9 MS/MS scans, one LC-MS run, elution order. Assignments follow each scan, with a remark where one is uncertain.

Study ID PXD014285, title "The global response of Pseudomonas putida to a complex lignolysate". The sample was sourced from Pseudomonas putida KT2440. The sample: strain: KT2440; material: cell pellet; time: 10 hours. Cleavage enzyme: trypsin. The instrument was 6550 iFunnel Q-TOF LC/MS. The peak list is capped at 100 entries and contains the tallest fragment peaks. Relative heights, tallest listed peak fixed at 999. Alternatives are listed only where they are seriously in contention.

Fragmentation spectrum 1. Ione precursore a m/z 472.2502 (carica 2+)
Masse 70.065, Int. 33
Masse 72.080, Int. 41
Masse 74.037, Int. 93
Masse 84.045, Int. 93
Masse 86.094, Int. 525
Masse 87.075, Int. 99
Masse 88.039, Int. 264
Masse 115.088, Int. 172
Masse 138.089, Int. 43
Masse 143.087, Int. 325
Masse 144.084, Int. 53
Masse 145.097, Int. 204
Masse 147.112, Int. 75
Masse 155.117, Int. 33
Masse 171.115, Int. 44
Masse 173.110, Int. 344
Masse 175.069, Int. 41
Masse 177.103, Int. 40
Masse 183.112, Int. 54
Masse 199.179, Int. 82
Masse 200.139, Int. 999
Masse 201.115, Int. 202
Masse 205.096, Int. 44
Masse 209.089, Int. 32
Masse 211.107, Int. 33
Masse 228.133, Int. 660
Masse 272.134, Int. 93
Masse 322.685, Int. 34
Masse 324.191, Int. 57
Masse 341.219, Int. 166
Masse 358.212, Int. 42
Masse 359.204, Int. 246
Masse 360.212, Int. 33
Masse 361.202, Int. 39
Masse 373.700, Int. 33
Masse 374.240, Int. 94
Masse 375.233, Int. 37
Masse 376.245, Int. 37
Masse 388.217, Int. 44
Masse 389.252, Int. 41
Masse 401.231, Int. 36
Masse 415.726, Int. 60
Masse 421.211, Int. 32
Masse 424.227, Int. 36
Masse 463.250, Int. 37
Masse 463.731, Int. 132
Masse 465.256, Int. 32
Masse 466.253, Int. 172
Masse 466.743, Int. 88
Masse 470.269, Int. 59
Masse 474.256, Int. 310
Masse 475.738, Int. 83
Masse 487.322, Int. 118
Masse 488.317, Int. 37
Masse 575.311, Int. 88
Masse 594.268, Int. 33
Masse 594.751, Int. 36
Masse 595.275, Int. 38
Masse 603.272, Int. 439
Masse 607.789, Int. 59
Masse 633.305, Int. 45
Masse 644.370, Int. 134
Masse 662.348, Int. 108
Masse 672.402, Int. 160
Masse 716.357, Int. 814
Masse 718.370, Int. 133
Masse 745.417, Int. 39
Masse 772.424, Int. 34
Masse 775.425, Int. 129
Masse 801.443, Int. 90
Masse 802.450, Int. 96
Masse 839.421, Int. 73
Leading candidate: not identified

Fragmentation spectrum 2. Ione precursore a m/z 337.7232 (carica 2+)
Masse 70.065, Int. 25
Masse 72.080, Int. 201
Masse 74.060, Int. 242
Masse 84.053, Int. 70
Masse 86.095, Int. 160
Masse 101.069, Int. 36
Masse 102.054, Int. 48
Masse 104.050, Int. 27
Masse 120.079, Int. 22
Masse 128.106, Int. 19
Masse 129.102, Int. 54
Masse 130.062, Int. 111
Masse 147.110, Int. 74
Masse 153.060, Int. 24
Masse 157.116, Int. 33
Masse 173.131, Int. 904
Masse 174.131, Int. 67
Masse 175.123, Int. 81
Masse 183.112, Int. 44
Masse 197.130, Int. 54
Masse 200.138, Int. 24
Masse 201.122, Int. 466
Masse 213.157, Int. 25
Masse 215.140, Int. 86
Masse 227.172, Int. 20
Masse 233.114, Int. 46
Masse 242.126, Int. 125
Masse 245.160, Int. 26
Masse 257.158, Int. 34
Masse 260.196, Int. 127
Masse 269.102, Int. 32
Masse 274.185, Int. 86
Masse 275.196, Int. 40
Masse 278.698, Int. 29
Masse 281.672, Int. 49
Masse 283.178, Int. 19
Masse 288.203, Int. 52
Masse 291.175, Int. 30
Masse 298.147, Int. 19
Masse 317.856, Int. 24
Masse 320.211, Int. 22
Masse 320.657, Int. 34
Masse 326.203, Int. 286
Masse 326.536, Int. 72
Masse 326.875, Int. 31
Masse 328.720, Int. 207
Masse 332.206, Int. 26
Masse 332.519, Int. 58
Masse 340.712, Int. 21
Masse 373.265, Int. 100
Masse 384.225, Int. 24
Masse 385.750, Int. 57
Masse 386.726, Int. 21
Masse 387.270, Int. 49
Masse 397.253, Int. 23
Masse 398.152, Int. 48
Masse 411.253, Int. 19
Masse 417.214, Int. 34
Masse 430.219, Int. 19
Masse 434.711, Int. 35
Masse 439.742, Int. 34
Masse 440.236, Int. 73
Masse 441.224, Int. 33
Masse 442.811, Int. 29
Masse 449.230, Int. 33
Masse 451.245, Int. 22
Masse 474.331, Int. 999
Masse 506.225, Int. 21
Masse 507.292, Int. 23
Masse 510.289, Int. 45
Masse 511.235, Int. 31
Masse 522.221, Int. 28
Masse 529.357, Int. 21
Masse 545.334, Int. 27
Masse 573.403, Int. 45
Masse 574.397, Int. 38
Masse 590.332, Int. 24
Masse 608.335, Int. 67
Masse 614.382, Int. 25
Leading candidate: not identified

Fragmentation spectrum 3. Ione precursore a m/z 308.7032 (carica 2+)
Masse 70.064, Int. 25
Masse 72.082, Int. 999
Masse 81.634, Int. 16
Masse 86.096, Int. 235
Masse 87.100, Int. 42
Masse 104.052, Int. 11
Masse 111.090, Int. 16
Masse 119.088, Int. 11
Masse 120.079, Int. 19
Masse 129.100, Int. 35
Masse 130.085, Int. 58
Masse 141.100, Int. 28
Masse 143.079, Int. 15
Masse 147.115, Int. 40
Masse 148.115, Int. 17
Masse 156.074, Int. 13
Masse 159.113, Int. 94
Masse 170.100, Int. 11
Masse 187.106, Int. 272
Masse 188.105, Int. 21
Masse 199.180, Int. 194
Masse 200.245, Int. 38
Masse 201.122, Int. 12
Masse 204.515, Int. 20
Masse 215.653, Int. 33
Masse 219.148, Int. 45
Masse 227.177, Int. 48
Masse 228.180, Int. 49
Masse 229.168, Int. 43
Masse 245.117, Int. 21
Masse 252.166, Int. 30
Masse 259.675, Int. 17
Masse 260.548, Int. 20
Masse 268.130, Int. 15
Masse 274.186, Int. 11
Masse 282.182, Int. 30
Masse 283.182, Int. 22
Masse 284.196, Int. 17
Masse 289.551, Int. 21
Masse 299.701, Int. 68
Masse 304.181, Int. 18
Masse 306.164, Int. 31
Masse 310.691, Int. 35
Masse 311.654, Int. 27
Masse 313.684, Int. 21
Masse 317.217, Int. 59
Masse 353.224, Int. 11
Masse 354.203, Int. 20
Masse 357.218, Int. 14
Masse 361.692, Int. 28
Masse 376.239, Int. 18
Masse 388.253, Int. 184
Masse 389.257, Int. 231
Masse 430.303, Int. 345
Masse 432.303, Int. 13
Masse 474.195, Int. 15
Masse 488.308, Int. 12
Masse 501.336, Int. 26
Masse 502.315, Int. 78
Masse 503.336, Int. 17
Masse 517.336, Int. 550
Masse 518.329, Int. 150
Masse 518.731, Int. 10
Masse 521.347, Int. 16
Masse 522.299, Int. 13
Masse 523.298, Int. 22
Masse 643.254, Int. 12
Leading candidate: no reliable match

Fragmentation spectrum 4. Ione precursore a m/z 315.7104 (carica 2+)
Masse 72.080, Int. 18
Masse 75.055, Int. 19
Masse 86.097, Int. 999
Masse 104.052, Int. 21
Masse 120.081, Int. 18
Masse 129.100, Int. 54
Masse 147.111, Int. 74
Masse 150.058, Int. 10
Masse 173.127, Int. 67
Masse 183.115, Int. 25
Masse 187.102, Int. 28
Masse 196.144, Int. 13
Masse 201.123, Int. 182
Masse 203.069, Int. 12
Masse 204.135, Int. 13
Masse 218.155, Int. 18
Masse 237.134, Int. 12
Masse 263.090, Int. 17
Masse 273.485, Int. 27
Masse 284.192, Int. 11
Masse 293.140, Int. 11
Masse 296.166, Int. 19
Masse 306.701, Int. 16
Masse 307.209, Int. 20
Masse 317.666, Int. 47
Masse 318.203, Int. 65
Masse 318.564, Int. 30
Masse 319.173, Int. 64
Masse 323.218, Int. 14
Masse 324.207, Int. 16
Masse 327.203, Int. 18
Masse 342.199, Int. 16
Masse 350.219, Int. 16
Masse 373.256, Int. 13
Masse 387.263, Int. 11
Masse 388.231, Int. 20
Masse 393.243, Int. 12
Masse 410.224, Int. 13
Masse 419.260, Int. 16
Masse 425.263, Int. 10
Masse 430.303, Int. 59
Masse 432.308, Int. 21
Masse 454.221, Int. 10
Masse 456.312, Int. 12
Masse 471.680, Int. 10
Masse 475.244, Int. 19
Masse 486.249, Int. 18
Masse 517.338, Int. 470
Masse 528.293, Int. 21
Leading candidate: no confident match

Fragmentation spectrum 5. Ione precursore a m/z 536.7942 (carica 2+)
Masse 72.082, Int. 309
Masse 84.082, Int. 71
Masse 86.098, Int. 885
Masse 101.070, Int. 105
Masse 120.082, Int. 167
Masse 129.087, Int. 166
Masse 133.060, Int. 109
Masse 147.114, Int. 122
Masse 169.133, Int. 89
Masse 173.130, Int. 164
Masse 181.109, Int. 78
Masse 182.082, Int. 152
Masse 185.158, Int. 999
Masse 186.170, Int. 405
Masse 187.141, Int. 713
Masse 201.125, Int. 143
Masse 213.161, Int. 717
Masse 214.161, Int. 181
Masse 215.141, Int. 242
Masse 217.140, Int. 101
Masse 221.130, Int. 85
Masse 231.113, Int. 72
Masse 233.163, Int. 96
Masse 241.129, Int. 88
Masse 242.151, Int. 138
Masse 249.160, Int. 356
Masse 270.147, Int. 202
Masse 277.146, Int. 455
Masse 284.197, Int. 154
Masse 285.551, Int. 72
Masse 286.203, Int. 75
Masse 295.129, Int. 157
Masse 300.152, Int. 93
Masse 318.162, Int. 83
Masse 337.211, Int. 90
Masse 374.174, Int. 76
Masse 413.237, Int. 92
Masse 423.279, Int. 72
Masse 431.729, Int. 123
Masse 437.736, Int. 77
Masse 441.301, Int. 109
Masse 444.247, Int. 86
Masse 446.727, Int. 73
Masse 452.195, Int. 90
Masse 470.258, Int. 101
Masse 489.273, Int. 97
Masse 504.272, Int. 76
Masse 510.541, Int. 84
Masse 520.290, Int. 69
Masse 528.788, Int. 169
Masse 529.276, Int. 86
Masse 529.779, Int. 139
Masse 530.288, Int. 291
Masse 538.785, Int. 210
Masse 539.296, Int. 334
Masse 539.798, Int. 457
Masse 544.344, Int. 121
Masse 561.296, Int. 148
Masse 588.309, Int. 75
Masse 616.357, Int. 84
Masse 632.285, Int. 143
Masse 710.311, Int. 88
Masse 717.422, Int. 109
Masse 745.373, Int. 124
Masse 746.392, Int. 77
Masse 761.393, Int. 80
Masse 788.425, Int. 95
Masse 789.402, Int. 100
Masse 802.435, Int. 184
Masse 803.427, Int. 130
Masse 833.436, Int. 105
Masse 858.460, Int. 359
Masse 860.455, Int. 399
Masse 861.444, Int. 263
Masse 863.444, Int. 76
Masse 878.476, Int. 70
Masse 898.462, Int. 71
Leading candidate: TLLLTDGPDK
Assignment confidence: weak, 40%
Close rivals: anything else - weak, 60%
Fragment annotation: 84.082 (imm K-NH3); 86.098 (imm L/I); 147.114 (y1); 187.141 (a2); 215.141 (b2); 441.301 (b4); 632.285 (y6); 745.373 (y7); 858.460 (y8)

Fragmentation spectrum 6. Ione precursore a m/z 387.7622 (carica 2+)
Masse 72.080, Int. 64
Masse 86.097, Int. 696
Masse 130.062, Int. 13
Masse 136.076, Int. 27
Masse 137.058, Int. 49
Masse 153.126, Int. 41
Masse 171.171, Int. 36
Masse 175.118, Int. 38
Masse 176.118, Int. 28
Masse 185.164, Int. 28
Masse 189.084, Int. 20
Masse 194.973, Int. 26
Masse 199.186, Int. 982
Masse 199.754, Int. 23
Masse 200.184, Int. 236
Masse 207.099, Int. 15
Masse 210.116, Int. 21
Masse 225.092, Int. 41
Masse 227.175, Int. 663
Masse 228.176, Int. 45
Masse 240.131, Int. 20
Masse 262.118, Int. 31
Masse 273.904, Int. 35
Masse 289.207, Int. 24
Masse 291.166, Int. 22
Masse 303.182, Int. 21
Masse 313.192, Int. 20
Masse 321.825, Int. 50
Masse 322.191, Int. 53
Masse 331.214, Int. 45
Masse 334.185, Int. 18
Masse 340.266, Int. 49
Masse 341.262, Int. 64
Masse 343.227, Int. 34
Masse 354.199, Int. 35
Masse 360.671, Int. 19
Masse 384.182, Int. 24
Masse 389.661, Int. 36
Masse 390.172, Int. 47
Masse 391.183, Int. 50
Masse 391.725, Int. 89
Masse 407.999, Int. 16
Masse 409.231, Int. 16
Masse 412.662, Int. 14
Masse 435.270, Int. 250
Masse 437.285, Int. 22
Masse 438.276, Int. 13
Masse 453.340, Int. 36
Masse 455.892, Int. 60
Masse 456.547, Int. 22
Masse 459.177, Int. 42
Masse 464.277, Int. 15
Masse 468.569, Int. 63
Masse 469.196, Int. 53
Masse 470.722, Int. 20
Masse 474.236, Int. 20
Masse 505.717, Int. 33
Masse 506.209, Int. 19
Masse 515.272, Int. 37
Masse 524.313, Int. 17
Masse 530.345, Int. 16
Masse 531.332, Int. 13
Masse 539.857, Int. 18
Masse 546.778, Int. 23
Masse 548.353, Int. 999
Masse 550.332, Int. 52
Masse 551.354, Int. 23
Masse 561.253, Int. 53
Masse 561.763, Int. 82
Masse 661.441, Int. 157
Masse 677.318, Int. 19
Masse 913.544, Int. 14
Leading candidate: no reliable match

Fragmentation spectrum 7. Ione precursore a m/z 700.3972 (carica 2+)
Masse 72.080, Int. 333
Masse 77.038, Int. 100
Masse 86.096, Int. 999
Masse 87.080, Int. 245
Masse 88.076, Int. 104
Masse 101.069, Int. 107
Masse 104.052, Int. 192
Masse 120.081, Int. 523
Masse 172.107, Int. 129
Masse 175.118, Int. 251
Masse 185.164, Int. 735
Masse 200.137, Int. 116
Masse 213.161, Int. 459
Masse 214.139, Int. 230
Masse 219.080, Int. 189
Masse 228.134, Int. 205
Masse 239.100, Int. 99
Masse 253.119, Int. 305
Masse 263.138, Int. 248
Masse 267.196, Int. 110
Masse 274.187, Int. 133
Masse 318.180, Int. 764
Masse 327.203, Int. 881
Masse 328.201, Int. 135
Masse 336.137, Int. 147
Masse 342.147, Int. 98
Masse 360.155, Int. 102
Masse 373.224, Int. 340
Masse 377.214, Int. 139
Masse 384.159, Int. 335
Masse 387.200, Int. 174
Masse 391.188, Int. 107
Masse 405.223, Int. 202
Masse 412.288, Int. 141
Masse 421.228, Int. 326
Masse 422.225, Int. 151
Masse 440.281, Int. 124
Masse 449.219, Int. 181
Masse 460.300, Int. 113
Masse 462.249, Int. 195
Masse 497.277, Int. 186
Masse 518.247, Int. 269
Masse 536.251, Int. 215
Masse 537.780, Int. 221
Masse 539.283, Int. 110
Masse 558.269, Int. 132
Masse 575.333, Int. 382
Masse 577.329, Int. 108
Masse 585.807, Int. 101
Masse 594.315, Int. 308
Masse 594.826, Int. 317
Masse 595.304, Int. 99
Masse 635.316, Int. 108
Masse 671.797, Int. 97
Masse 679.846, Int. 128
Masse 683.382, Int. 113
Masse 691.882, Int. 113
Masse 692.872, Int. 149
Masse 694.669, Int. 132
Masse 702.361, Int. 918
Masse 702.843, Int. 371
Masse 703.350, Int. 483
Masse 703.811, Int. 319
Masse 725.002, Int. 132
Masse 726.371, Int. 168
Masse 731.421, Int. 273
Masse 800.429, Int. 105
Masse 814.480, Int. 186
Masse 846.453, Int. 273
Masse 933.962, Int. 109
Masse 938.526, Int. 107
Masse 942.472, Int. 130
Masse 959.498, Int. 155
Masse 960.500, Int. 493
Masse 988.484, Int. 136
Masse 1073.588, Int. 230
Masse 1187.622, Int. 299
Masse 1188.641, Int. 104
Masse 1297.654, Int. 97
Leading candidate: not identified

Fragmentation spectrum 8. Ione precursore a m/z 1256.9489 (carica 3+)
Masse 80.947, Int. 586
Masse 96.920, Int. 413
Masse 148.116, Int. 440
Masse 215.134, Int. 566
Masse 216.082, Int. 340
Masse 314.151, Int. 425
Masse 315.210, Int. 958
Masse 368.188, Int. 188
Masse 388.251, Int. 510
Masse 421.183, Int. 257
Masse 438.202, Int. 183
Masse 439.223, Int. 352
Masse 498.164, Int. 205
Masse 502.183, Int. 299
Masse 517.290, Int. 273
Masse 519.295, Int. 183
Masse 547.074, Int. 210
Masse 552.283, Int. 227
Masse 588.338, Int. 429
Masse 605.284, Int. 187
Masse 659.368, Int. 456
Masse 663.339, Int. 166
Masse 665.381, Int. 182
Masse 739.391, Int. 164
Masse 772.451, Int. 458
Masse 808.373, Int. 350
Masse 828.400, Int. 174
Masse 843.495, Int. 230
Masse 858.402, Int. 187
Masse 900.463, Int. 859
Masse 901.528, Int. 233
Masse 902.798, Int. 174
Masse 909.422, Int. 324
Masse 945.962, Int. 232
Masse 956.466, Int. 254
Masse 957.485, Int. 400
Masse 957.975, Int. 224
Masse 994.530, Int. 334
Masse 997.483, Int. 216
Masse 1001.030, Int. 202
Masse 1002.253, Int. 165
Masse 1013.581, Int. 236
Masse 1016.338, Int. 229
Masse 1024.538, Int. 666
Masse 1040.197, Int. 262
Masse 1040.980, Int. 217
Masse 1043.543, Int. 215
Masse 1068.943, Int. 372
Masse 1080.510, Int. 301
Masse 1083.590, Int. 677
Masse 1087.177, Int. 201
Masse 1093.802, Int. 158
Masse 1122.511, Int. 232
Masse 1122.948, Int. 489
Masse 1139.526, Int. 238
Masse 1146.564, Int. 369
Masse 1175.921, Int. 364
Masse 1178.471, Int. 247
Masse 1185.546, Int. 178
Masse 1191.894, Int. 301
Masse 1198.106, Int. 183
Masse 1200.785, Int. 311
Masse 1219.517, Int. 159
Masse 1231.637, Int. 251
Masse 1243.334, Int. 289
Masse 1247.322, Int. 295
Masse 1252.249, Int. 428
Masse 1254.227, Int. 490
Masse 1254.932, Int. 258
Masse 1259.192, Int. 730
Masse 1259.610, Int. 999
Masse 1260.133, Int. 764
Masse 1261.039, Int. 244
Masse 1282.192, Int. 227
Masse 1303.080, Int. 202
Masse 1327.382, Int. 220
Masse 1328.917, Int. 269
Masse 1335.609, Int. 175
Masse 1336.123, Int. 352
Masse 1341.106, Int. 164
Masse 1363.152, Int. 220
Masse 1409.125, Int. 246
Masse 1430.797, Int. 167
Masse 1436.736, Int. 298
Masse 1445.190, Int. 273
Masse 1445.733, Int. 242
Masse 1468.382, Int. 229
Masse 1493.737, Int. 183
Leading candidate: unknown

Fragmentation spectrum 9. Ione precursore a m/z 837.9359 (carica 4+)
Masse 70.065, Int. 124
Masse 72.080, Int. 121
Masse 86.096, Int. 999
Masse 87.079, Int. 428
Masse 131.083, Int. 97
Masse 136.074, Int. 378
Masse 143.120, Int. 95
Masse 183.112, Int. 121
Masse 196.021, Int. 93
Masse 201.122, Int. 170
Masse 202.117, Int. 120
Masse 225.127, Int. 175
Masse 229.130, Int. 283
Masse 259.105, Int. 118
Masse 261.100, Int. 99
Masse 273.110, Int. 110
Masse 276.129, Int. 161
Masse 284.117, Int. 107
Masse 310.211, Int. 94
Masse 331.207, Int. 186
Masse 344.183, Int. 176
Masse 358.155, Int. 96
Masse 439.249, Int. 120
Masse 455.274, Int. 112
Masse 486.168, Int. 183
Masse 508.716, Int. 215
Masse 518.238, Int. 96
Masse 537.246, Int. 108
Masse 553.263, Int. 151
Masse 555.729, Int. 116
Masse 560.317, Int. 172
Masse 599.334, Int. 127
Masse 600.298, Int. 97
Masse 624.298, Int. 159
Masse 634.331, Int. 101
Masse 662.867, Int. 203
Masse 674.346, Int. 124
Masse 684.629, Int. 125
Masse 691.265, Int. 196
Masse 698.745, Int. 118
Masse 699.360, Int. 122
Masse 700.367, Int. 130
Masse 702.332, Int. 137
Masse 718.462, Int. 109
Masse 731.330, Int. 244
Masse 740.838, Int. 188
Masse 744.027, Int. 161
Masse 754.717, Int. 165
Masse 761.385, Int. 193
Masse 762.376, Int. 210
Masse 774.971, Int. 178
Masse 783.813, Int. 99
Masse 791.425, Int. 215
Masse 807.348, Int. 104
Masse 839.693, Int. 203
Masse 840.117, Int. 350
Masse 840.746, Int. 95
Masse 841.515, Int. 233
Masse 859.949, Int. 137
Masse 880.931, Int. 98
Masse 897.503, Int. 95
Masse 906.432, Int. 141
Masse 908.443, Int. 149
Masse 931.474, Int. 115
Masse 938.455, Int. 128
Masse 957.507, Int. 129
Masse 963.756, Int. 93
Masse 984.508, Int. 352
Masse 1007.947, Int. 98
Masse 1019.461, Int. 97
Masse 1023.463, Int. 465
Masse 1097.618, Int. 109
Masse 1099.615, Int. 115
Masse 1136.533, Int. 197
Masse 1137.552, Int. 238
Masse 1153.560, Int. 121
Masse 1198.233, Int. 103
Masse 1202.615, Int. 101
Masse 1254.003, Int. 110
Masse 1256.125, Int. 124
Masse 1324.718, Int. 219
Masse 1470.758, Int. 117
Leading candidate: no confident match
Part of the spectrum fits: TGNVDLVTLALNLYTQGIDPLLDFSDIDGVR, 4+, precursor 837.68. Ions: 331.207 (y3); 600.298 (b6); 674.346 (y6); 908.443 (y8); 1097.618 (b11)